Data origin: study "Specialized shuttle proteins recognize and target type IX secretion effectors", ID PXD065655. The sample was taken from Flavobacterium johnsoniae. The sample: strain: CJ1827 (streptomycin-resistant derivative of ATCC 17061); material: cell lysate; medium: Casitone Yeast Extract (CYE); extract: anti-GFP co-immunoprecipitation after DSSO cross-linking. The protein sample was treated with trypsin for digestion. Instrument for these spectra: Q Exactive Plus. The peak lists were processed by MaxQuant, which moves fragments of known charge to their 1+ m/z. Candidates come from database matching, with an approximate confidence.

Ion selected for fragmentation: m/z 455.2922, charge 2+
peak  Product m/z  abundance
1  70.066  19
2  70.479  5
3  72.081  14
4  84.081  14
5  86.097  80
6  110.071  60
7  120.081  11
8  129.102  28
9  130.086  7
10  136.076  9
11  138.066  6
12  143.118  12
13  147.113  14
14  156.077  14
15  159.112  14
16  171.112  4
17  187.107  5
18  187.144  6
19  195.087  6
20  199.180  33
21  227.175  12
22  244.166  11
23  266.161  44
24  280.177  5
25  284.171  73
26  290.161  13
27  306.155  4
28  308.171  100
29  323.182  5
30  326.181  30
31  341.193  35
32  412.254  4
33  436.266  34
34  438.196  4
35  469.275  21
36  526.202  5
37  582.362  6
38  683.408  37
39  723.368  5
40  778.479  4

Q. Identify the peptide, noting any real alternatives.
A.
* LLTIGPAPK (prob. 0.99)

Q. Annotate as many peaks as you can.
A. 70.066: immonium P, 84.081: immonium K-NH3, 86.097: immonium L/I, 129.102: y1-H2O, 130.086: y1-NH3, 147.113: y1, 199.180: a2, 227.175: b2, 244.166: y2, 412.254: y4, 469.275: y5, 582.362: y6, 683.408: y7, 778.479: y8-H2O

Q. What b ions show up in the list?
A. b2.